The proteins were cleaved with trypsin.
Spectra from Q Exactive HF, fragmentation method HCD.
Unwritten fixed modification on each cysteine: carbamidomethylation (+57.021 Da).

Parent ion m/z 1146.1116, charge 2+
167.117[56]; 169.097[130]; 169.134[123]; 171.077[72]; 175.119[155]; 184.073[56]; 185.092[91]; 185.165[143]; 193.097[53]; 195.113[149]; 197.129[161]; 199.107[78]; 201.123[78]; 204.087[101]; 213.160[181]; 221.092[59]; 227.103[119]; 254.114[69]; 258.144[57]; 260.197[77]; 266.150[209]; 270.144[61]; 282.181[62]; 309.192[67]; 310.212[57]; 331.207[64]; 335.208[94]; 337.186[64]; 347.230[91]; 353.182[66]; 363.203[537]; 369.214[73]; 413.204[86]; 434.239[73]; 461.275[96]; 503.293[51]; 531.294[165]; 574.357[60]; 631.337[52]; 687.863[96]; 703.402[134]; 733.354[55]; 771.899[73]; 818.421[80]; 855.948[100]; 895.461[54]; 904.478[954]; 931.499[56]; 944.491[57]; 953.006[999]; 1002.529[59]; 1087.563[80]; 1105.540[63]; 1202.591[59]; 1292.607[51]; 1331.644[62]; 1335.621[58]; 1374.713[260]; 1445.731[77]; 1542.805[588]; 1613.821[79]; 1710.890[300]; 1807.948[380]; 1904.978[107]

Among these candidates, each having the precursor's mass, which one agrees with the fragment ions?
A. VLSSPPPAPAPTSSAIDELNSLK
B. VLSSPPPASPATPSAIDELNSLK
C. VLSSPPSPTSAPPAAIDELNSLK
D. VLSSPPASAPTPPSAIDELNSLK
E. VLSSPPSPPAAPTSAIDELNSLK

A. Tally of matched b and y ions: 21 for A, 18 for B, 15 for C, 15 for D and 15 for E.

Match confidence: confident, 99%
Peak identities: 167.117 is int(PP-CO), 169.097 is int(PA), 185.092 is int(SP), 185.165 is a2, 195.113 is int(PP), 199.107 is int(PT), 201.123 is int(LS), 213.160 is b2, 260.197 is y2, 266.150 is int(PPA), 270.144 is int(APT), 282.181 is b3-H2O, 337.186 is int(PAPA), 347.230 is y3, 363.203 is int(PPPA), 369.214 is b4-H2O, 434.239 is int(PPAPA), 461.275 is y4, 531.294 is int(PPPAPA), 574.357 is y5, 687.863 is y13++, 703.402 is y6, 771.899 is y15++, 818.421 is y7, 855.948 is y17++, 895.461 is y18-H2O++, 904.478 is y18++, 931.499 is y8, 944.491 is y19-NH3++, 953.006 is y19++, 1002.529 is y9, 1087.563 is y22-H2O++, 1374.713 is y13, 1445.731 is y14, 1542.805 is y15, 1613.821 is y16, 1710.890 is y17, 1807.948 is y18, 1904.978 is y19